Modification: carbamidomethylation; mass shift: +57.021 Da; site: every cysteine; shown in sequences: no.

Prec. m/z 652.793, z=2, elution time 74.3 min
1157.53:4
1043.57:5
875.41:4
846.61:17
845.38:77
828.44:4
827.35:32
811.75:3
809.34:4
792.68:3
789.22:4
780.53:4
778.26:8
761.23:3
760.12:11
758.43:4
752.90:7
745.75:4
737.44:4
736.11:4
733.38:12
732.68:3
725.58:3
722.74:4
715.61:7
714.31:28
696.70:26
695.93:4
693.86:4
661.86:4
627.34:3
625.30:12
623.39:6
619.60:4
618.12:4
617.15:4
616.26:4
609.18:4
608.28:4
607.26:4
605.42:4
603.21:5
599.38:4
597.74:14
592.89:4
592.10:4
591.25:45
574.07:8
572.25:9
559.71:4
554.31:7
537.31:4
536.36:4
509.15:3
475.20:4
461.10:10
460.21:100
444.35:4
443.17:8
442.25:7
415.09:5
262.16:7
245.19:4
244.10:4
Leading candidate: SLGADGAAAMPTNE
Conf.: 99%
Share of listed intensity explained: 60%; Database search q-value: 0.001; Organism: Schizosaccharomyces pombe; Neutral mass: 1303.571 Da
Assignments: y2-H2O at 244.10; y2 at 262.16; y4-H2O at 442.25; y4-NH3 at 443.17; y4 at 460.21; y4 isotope at 461.10; b7-H2O at 554.31; b7 at 572.25; y5 at 591.25; y5 isotope at 592.10; b8-H2O at 625.30; b9 at 714.31; y7 at 733.38; b10-H2O at 827.35; b10-H2O isotope at 828.44; b10 at 845.38; b12 at 1043.57; b13 at 1157.53

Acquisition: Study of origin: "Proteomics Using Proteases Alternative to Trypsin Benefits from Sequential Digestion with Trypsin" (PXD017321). The specimen is from Schizosaccharomyces pombe OY26. The study compares proteases alternative to trypsin (elastase, AspN, GluC, chymotrypsin, proteinase K), alone or in sequential digestion with trypsin, for protein identification and sequence coverage in fission yeast whole cell lysates. The runs deposited here are replicate digests of one lysate with AspN or GluC. Peptides were produced with Glu-C as the protease. Data were collected with CID fragmentation on LTQ Orbitrap Elite. Fragment m/z values are accurate only to about 0.5.